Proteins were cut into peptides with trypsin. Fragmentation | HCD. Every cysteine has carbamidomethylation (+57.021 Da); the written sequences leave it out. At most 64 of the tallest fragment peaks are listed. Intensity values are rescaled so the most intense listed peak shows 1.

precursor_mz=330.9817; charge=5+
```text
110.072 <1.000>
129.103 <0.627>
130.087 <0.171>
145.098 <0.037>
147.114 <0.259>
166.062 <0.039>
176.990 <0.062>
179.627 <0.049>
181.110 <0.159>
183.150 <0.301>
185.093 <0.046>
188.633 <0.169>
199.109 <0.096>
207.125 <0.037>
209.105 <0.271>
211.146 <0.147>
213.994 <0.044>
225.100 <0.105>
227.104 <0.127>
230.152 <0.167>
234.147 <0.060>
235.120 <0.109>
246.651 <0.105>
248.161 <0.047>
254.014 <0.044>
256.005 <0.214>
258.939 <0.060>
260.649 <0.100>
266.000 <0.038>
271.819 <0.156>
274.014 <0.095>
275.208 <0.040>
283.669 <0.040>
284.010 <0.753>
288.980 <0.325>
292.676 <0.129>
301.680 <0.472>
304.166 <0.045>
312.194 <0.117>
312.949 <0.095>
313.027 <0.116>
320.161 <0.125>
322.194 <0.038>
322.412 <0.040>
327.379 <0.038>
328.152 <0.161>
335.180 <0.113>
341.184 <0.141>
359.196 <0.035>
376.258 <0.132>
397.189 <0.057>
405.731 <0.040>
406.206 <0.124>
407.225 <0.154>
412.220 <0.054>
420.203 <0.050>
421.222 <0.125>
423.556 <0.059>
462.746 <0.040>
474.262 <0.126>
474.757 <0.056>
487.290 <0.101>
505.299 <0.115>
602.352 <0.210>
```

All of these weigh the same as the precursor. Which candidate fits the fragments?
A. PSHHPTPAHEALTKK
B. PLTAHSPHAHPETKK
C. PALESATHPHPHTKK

B

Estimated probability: 0.99
Annotated peaks:
  110.072 immonium H
  129.103 y1-H2O
  301.680 y5++
  183.150 a2
  209.105 int. AH
  147.114 y1
  602.352 y5
  130.087 y1-NH3
  188.633 y3++
  230.152 int. TK
  328.152 int. PET
  181.110 int. AH-CO
  211.146 b2
  341.184 int. ETK-H2O
  376.258 y3
  292.676 y5-H2O++
  227.104 int. PE
  474.262 y8++
  421.222 b8++
  312.194 b3
  505.299 y4
  235.120 int. PH
  225.100 int. HS
  487.290 y4-H2O
  260.649 b5++
  199.109 int. PE-CO
  423.556 y11+++
  412.220 b8-H2O++
  179.627 y3-H2O++
  185.093 int. SP
  304.166 b6++
  405.731 y7++
  275.208 y2
  327.379 parent-H2O^5
  207.125 int. PH-CO
  359.196 int. ETK